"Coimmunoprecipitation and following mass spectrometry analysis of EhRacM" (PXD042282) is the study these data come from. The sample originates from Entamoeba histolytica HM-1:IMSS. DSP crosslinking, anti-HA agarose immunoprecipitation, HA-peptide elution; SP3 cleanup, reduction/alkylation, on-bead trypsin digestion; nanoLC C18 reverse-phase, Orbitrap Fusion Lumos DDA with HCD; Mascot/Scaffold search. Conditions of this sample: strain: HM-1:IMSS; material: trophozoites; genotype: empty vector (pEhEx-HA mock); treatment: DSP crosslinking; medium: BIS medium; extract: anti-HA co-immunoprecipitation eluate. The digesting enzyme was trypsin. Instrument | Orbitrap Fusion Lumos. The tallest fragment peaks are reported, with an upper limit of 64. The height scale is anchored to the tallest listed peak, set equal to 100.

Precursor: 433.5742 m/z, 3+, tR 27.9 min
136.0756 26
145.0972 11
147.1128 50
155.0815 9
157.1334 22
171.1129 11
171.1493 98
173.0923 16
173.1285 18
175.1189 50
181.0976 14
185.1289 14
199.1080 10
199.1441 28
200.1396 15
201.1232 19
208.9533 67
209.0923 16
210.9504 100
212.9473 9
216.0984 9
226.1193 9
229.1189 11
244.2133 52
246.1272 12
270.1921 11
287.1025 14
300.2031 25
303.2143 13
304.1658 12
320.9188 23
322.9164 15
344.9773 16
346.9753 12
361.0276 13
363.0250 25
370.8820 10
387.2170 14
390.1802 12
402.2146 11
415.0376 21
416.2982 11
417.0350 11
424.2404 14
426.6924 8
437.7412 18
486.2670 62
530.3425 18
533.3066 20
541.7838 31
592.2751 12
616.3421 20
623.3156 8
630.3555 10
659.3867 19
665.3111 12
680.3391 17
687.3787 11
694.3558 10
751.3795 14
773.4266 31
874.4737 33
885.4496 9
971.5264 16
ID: VVEPTNENIKR, almost certain
Modified residues: none; Formula: C55H95N17O19; Mass error: +1.4 ppm; Matched intensity: 34%; Protein: Acyl-coA synthetase, putative (EHI_131880, C4M5D7); Residues: 656-666; Observed mass: 1297.701 Da; Stretches of unproven order: none
Interpreted peaks: 175.12 y1 | 303.21 y2 | 416.30 y3 | 530.34 y4 | 659.39 y5 | 773.43 y6 | 387.22 y6^2 | 874.47 y7 | 437.74 y7^2 | 971.53 y8 | 486.27 y8^2 | 199.14 b2 | 200.14 y3-NH3^2 | 541.78 y9-H2O^2 | 171.15 a2